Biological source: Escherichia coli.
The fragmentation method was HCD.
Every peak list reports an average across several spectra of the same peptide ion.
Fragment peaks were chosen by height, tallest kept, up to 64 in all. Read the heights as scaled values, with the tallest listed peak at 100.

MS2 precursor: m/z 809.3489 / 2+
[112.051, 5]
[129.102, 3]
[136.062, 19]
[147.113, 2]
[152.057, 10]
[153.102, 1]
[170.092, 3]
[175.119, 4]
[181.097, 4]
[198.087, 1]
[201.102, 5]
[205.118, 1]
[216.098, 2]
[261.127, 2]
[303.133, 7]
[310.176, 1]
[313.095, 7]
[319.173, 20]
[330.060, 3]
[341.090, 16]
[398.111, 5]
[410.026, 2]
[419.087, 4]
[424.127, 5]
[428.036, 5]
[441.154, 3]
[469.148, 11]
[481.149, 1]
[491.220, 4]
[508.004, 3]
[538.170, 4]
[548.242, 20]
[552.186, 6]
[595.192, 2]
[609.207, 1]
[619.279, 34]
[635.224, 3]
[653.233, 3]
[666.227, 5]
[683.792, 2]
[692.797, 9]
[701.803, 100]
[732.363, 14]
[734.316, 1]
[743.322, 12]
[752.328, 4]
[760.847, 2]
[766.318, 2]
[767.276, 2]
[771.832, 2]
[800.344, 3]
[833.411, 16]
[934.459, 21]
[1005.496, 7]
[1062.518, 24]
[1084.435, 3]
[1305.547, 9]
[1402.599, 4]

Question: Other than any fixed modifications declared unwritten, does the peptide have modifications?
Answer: Yes, modified as follows: phosphorylation on Y5.

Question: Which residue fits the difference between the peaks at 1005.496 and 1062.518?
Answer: The gap amounts to 57.022; the matching residue is glycine (G) at residue mass 57.021.

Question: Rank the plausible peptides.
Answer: GGTPY[Phospho]GATTIAGGDGSR
Chance of being right: 0.99

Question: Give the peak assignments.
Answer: 175.119 is y1 | 198.087 is b3-H2O | 216.098 is b3 | 313.095 is internal PY[Phospho]-CO | 319.173 is y3 | 341.090 is internal PY[Phospho] | 398.111 is internal PY[Phospho]G | 469.148 is internal PY[Phospho]GA | 491.220 is y5 | 538.170 is b5-H2O | 548.242 is y6 | 595.192 is b6-H2O | 619.279 is y7 | 666.227 is b7-H2O | 692.797 is y14-H2O++ | 701.803 is y14++ | 732.363 is y8 | 743.322 is y15-H2O++ | 752.328 is y15++ | 767.276 is b8-H2O | 771.832 is y16-H2O++ | 800.344 is precursor-H2O++ | 833.411 is y9 | 934.459 is y10 | 1005.496 is y11 | 1062.518 is y12 | 1305.547 is y13 | 1402.599 is y14